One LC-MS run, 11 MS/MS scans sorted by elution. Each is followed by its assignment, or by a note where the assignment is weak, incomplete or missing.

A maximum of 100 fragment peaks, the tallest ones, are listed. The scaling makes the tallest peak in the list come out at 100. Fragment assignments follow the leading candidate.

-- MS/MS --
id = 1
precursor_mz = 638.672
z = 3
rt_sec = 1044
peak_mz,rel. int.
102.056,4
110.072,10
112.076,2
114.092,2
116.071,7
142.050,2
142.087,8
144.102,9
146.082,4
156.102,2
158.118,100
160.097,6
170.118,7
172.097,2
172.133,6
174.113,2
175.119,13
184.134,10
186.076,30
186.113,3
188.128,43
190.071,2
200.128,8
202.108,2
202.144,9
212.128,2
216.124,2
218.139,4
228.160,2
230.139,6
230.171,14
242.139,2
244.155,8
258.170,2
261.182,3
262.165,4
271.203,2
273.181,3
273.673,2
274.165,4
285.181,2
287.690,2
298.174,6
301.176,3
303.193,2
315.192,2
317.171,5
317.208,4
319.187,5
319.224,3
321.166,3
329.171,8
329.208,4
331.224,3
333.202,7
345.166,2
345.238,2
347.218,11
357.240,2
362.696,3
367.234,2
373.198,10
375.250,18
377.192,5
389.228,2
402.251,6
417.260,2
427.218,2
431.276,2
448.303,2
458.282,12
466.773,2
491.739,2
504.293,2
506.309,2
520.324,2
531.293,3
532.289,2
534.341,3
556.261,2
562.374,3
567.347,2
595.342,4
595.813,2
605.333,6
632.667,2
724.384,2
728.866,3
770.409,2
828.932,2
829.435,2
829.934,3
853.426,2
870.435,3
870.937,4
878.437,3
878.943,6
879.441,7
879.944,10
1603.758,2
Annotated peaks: 102.056 imm E, 110.072 imm H, 175.119 y1, 230.171 intact tag, 298.174 b2++, 362.696 b3++, 402.251 y5++, 427.218 b4++, 458.282 b1, 466.773 y6++, 491.739 b5++, 531.293 y7++, 556.261 b6++, 567.347 a2, 595.342 b2, 595.813 y8++, 632.667 precursor-H2O+++, 724.384 b3, 728.866 y10++, 770.409 b8++, 853.426 b4
Match: [TMT6plex]-K[Succinyl]HEEEEAK[TMT6plex]AER [about even, 40%]

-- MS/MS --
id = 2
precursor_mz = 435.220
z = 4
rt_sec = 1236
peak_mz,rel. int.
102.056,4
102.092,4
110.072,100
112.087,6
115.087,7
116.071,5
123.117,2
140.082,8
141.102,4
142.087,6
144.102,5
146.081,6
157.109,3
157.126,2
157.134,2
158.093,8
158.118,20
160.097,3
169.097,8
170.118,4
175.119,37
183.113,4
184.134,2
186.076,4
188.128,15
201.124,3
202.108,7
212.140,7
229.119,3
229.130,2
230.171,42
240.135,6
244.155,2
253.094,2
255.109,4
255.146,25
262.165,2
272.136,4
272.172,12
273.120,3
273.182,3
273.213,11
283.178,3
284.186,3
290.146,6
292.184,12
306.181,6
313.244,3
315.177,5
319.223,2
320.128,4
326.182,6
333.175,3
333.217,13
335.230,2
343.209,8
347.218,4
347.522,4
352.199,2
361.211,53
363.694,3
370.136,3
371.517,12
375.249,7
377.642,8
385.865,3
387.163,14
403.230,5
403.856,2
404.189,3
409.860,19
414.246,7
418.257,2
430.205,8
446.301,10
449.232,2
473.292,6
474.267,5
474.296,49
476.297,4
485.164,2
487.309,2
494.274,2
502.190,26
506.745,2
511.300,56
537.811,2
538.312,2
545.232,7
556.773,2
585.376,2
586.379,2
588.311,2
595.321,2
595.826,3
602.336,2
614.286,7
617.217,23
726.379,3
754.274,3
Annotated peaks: 110.072 imm H, 112.087 imm R-NH3, 141.102 int PA-CO, 157.109 y1-H2O, 158.093 y1-NH3, 169.097 int PA, 175.119 y1, 230.171 intact tag, 240.135 int PAA, 253.094 int HD, 255.146 y2-NH3, 272.136 int N[Deamidated]R, 272.172 y2, 306.181 b3++, 326.182 y3-NH3, 333.175 b6+++, 333.217 a1, 343.209 y3, 361.211 b1, 363.694 b4++, 371.517 b7+++, 387.163 int DN[Deamidated]R, 409.860 b8+++, 414.246 y4, 446.301 a2, 449.232 y8++, 474.296 b2, 494.274 y5-NH3, 502.190 int DN[Deamidated]RD, 506.745 y9++, 511.300 y5, 556.773 b7++, 614.286 b8++, 726.379 b4
Match: [TMT6plex]-MLHDN[Deamidated]RDDPAAPR [highly likely, 95%]

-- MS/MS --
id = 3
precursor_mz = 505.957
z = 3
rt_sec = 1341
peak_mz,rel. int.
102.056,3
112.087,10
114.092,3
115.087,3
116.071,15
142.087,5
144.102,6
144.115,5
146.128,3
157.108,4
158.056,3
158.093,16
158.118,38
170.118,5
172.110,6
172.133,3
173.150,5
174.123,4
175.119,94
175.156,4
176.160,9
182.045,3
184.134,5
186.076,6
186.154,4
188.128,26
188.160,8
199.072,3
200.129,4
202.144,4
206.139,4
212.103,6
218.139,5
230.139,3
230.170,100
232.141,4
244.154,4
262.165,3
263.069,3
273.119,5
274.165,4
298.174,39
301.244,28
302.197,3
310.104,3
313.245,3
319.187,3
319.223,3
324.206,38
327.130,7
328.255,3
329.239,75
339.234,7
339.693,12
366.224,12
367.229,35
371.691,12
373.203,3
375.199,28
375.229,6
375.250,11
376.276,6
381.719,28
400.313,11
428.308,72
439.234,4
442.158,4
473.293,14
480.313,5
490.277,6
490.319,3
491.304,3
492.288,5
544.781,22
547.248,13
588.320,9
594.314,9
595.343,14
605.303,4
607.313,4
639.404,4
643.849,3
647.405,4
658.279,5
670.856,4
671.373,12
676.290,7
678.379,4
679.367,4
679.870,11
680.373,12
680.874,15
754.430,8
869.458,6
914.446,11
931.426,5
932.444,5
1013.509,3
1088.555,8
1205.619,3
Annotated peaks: 112.087 imm R-NH3, 157.108 y1-H2O, 158.093 y1-NH3, 175.119 y1, 230.170 intact tag, 273.119 y2-NH3, 301.244 a1, 324.206 y3++, 327.130 int PNN[Deamidated], 329.239 b1, 373.203 y4-NH3++, 381.719 y4++, 400.313 a2, 428.308 b2, 439.234 y5++, 442.158 int PNN[Deamidated]D, 544.781 y7++, 588.320 int N[Deamidated]DK[TMT6plex], 594.314 y8++, 639.404 b4, 647.405 y3, 671.373 b8++, 754.430 b5, 869.458 b6, 914.446 int PNN[Deamidated]DK[TMT6plex]D, 1088.555 y7
Match: [TMT6plex]-VVPNN[Deamidated]DK[TMT6plex]DR [almost certain, 98%]

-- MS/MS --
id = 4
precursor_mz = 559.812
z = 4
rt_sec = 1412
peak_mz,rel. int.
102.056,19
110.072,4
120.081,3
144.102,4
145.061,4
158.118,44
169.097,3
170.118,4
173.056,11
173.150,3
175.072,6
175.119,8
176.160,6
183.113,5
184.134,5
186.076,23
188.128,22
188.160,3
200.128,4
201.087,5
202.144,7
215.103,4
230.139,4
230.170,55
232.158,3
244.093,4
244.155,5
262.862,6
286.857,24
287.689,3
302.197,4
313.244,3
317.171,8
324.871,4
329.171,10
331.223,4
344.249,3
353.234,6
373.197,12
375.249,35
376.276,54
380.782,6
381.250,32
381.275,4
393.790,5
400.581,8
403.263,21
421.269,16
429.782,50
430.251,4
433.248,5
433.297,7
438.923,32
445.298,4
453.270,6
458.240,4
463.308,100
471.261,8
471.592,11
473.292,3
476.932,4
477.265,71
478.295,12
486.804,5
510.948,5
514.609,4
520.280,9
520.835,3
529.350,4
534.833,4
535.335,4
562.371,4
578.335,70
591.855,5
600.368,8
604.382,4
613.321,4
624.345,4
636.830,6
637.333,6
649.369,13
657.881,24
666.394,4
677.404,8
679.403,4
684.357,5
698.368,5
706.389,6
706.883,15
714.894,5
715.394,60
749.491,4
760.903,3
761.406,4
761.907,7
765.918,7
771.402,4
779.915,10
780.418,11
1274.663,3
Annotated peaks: 102.056 imm E, 215.103 int VD, 230.170 intact tag, 232.158 y2++, 286.857 b3+++, 324.871 b4+++, 376.276 y1, 400.581 b6+++, 421.269 b3-NH3++, 429.782 b3++, 438.923 b7+++, 445.298 y2-H2O, 463.308 y2, 473.292 int K[TMT6plex]D, 477.265 b8+++, 478.295 b4-NH3++, 486.804 b4++, 520.280 b9+++, 534.833 b5-NH3++, 535.335 b5-NH3++ 13C, 578.335 y3, 591.855 b6-NH3++, 600.368 b6++, 649.369 b7-NH3++, 657.881 b7++, 677.404 y4, 706.389 b8-H2O++, 706.883 b8-NH3++, 715.394 b8++, 771.402 b9-NH3++, 779.915 b9++, 780.418 b9++ 13C
Match: [TMT6plex]-RK[TMT6plex]DNLNDDEVDSK[TMT6plex] as its M+1 isotope [almost certain, 99%]

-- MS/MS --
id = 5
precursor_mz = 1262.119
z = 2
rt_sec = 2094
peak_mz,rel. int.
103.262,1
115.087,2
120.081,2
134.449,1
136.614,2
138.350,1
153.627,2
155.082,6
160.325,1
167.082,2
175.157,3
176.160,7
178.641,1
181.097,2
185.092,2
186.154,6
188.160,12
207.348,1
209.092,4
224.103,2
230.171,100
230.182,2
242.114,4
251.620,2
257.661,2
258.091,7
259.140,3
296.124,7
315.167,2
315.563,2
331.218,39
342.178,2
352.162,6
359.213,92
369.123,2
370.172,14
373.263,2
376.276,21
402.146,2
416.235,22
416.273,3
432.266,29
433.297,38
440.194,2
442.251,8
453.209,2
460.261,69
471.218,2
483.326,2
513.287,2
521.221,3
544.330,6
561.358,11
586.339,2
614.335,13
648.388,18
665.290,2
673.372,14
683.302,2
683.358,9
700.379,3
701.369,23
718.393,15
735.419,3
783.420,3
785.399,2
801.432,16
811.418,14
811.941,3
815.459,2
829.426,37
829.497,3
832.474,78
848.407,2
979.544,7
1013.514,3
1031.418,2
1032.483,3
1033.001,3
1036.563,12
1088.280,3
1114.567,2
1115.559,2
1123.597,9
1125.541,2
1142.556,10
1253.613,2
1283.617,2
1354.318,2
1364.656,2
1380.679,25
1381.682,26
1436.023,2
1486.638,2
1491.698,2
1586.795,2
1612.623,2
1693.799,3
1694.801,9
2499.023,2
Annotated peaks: 120.081 imm F, 155.082 int PG, 167.082 int PS-H2O, 185.092 int PS, 224.103 int PGS-H2O, 230.171 intact tag, 242.114 int PGS, 258.091 int PC[Carbamidomethyl], 331.218 a1, 359.213 b1, 370.172 int PGSQ, 376.276 y1, 402.146 int PC[Carbamidomethyl]SG, 416.273 y2-NH3, 432.266 a2, 433.297 y2, 442.251 b2-H2O, 460.261 b2, 544.330 y3-NH3, 561.358 y3, 586.339 a4, 614.335 b4, 648.388 y4, 673.372 a5, 683.358 b5-H2O, 701.369 b5, 718.393 y5-NH3, 735.419 y5, 801.432 a6, 811.418 b6-H2O, 829.426 b6, 832.474 y6, 979.544 y7, 1013.514 b8, 1036.563 y8, 1123.597 y9, 1142.556 b9, 1283.617 y10, 1380.679 y11, 1381.682 y11 13C, 1693.799 y14, 1694.801 y14 13C
Match: [TMT6plex]-ETPGSQPSEPC[Carbamidomethyl]SGFPSSQGK[TMT6plex] as its M+1 isotope [almost certain, 99%]

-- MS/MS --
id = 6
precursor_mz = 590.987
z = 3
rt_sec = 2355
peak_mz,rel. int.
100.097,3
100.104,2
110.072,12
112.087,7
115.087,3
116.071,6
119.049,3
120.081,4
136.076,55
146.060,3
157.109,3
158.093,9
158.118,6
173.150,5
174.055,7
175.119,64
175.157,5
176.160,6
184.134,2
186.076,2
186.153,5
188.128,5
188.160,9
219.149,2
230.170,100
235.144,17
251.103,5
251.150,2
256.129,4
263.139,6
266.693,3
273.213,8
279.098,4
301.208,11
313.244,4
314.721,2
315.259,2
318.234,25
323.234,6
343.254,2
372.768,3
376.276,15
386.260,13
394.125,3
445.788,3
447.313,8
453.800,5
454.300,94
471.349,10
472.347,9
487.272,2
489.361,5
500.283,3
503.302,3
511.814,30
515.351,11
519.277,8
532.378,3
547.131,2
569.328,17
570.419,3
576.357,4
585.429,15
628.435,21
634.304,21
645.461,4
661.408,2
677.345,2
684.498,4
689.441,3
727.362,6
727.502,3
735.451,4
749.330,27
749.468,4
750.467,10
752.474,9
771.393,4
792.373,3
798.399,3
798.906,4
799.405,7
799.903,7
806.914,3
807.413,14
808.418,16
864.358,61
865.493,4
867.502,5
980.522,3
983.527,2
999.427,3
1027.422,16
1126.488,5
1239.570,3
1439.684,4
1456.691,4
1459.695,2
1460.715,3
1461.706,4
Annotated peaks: 112.087 imm R-NH3, 136.076 imm Y, 157.109 y1-H2O, 158.093 y1-NH3, 175.119 y1, 230.170 intact tag, 235.144 int YV-CO, 251.103 int DY-CO, 263.139 int YV, 266.693 y2++, 273.213 a1, 279.098 int DY, 301.208 b1, 314.721 y3-NH3++, 323.234 y3++, 372.768 y4++, 394.125 int DDY, 445.788 y5-NH3++, 454.300 y5++, 471.349 int LK[TMT6plex], 503.302 y6-NH3++, 511.814 y6++, 515.351 y2-NH3, 519.277 b2, 532.378 y2, 569.328 y7++, 570.419 int VLK[TMT6plex], 628.435 y3-NH3, 634.304 b3, 645.461 y3, 727.362 y9-NH3++, 727.502 y4-NH3, 749.330 b4, 864.358 b5, 999.427 a6, 1027.422 b6, 1126.488 b7, 1239.570 b8
Match: [TMT6plex]-AW[Dioxidation]DDDYVLK[TMT6plex]R [highly likely, 90%]

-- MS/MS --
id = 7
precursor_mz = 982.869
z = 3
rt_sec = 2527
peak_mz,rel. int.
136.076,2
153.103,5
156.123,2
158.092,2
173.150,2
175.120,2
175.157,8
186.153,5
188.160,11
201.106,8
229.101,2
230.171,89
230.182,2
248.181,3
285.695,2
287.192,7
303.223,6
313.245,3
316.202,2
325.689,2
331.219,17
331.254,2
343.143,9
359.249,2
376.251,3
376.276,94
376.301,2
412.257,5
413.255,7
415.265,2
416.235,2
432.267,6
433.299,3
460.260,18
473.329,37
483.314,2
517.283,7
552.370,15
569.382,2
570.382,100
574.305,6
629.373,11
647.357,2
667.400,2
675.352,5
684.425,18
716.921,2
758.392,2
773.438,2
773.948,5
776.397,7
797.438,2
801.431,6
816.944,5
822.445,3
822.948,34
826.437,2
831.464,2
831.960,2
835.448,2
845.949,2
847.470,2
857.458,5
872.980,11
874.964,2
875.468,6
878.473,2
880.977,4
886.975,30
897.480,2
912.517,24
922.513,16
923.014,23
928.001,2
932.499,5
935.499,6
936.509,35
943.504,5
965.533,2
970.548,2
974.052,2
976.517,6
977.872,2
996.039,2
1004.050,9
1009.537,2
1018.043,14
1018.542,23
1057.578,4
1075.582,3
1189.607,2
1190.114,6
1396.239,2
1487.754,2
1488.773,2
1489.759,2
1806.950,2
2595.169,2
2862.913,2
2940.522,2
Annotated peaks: 136.076 imm Y, 201.106 int PM-CO, 229.101 int PM, 230.171 intact tag, 285.695 y3++, 303.223 a1, 331.219 b1, 343.143 int PMN, 359.249 y1-NH3, 376.276 y1, 432.267 a2, 460.260 b2, 473.329 y2, 517.283 b3, 552.370 y3-H2O, 570.382 y3, 574.305 b4, 647.357 a5, 667.400 y4-NH3, 675.352 b5, 684.425 y4, 716.921 b10++, 758.392 b6-H2O, 776.397 b6, 822.948 b12++, 847.470 a7, 857.458 b7-H2O, 875.468 b7, 886.975 b13++, 912.517 y6, 928.001 b14-NH3++, 936.509 b14++, 976.517 b8, 1009.537 b15-NH3++, 1018.043 b15++, 1018.542 b15++ 13C, 1057.578 b9-H2O, 1075.582 b9
Match: [TMT6plex]-TEGGTTVTVK[TMT6plex]D[Dehydrated]DQVYPMNPPK[TMT6plex] [about even, 45%]; else [TMT6plex]-TEGGTTVTVK[TMT6plex]DD[Dehydrated]QVYPMNPPK[TMT6plex] [about even, 45%]

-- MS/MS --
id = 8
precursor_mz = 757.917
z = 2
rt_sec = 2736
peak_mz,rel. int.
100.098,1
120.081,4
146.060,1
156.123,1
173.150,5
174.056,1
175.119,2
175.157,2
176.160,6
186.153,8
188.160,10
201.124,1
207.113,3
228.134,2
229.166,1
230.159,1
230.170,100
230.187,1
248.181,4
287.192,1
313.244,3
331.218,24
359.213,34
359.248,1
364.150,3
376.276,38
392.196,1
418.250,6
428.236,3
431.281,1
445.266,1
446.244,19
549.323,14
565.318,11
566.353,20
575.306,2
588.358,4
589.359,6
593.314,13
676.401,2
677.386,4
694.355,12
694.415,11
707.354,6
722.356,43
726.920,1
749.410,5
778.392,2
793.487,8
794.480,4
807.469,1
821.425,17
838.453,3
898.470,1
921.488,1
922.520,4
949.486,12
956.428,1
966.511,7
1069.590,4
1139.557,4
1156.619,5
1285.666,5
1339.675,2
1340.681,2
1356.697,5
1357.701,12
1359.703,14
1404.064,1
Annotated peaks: 120.081 imm F, 228.134 int VQ, 230.170 intact tag, 331.218 a1, 359.213 b1, 359.248 y1-NH3, 364.150 int SFE, 376.276 y1, 418.250 a2, 428.236 b2-H2O, 446.244 b2, 549.323 y2-NH3, 565.318 a3, 566.353 y2, 575.306 b3-H2O, 593.314 b3, 676.401 y3-H2O, 677.386 y3-NH3, 694.415 y3, 722.356 b4, 749.410 precursor-NH3++, 821.425 b5, 921.488 a6, 922.520 y5, 949.486 b6, 1069.590 y6, 1139.557 b7, 1156.619 y7
Match: [TMT6plex]-ESFEVQW[Trp->Kynurenin]K[TMT6plex] [highly likely, 90%]

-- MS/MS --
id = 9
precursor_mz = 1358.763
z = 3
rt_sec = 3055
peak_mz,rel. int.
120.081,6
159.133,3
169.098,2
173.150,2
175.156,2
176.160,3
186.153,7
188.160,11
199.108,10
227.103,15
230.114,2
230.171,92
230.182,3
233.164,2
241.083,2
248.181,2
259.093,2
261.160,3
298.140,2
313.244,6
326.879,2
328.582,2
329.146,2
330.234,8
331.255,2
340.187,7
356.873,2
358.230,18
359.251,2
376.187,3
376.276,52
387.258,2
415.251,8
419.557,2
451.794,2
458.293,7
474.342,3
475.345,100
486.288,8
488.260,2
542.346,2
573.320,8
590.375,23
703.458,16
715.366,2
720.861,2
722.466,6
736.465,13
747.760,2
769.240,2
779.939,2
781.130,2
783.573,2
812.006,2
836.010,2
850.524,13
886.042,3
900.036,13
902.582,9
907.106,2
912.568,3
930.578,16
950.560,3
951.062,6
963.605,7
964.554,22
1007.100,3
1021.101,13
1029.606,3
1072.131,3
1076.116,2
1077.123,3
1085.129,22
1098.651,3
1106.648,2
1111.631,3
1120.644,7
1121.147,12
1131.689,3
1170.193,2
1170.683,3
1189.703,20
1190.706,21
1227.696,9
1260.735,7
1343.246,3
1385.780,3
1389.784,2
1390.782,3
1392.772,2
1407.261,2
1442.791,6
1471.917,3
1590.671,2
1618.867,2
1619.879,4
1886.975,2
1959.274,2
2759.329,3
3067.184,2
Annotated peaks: 120.081 imm F, 169.098 int AP, 199.108 int PT, 227.103 int PE, 230.171 intact tag, 233.164 int IF-CO, 241.083 int EE-H2O, 259.093 int EE, 261.160 int IF, 298.140 int EAP, 330.234 a1, 340.187 int PEI, 358.230 b1, 359.251 y1-NH3, 376.187 int FLD, 376.276 y1, 387.258 a2, 415.251 b2, 458.293 a3, 475.345 y2, 486.288 b3, 542.346 int SK[TMT6plex]P, 573.320 b4, 590.375 y3, 703.458 y4, 715.366 int PEIFLD, 736.465 b8++, 850.524 y5, 900.036 b11++, 902.582 a5, 912.568 b5-H2O, 930.578 b5, 963.605 y6, 964.554 b12++, 1021.101 b13++, 1076.116 b14-H2O++, 1085.129 b14++, 1120.644 b15++, 1121.147 b15++ 13C, 1189.703 y8, 1190.706 y8 13C, 1227.696 b17++, 1260.735 y9, 1389.784 y10, 1390.782 y10 13C, 1407.261 b20++, 1442.791 b21++, 1471.917 b8, 1619.879 y12
Match: [TMT6plex]-QGASK[TMT6plex]PSK[TMT6plex]PTEEIQAVDTQ[Deamidated]EAPEIFLDVK[TMT6plex] as its M+1 isotope [about even, 50%]; else [TMT6plex]-QGASK[TMT6plex]PSK[TMT6plex]PTEEIQAVDTQEAPEIFLDVK[TMT6plex] as its M+2 isotope [less likely, 35%]

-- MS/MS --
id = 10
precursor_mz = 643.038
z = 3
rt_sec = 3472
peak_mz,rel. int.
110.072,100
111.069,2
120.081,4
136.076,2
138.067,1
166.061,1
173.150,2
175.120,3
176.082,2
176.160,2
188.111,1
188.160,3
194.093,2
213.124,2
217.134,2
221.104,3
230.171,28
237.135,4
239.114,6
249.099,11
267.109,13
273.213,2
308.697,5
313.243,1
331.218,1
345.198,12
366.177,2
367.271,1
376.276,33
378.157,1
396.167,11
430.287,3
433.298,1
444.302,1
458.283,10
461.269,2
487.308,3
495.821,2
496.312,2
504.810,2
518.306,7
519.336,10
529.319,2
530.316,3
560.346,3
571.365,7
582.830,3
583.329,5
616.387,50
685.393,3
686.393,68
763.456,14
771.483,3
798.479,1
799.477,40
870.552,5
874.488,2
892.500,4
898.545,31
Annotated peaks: 110.072 imm H, 120.081 imm F, 230.171 intact tag, 237.135 int VH, 239.114 int HE-CO, 249.099 int HE-H2O, 267.109 int HE, 308.697 y3++, 345.198 b1, 366.177 int VHE, 376.276 y1, 430.287 a2, 458.283 b2, 518.306 b7++, 519.336 y2, 571.365 b3, 582.830 b8++, 616.387 y3, 686.393 b4, 763.456 y4, 771.483 a5, 799.477 b5, 870.552 a6, 874.488 y5-H2O, 892.500 y5, 898.545 b6
Match: [TMT6plex]-DILDLVHEFPE[Methyl]K[TMT6plex] [highly likely, 90%]

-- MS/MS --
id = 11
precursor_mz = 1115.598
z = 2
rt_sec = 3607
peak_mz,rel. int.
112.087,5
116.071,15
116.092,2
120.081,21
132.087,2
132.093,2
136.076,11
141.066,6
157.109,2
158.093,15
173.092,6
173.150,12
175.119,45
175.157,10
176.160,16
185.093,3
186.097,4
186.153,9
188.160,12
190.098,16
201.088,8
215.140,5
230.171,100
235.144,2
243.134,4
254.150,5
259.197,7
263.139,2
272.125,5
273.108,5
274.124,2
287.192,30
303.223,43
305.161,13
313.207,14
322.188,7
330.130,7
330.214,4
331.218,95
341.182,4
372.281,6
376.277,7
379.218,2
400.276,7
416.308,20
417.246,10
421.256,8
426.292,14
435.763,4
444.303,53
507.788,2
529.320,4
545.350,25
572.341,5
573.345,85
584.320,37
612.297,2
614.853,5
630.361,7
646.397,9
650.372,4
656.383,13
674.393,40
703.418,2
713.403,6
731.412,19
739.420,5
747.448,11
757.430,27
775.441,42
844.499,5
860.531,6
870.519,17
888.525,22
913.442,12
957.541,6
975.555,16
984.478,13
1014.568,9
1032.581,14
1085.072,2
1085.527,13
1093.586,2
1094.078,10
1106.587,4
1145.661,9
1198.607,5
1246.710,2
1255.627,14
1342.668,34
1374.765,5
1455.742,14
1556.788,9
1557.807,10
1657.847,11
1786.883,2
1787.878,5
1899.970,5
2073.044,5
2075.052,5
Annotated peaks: 112.087 imm R-NH3, 120.081 imm F, 136.076 imm Y, 157.109 y1-H2O, 158.093 y1-NH3, 173.092 int TA, 175.119 y1, 201.088 int GE[Methyl], 215.140 int TI, 230.171 intact tag, 235.144 int YV-CO, 243.134 int LE, 263.139 int YV, 272.125 int AGE[Methyl], 273.108 int E[Methyl]E, 303.223 a1, 305.161 y2-NH3, 322.188 y2, 330.130 int GE[Methyl]E, 331.218 b1, 416.308 a2, 421.256 y3, 426.292 b2-H2O, 444.303 b2, 545.350 a3, 573.345 b3, 584.320 y4, 646.397 a4, 656.383 b4-H2O, 674.393 b4, 747.448 a5, 757.430 b5-H2O, 775.441 b5, 860.531 a6, 870.519 b6-H2O, 888.525 b6, 913.442 y7, 957.541 b7-H2O, 975.555 b7, 984.478 y8, 1014.568 b8-H2O, 1032.581 b8, 1085.527 y9, 1106.587 precursor-H2O++, 1145.661 b9, 1198.607 y10, 1246.710 b10, 1255.627 y11, 1342.668 y12, 1374.765 b12, 1455.742 y13, 1556.788 y14, 1657.847 y15, 1786.883 y16, 1899.970 y17
Match: [TMT6plex]-TLETTISGLTAGE[Methyl]EYVFR [about even, 45%]; else [TMT6plex]-TLETTISGLTAGEE[Methyl]YVFR [about even, 45%]

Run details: organism=Mus musculus. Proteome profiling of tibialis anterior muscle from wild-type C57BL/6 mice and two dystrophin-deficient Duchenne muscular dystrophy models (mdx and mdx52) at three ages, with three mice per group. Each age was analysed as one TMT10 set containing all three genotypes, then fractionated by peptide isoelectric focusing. The peptides come from proteins digested with trypsin. These are HCD spectra acquired on Q Exactive.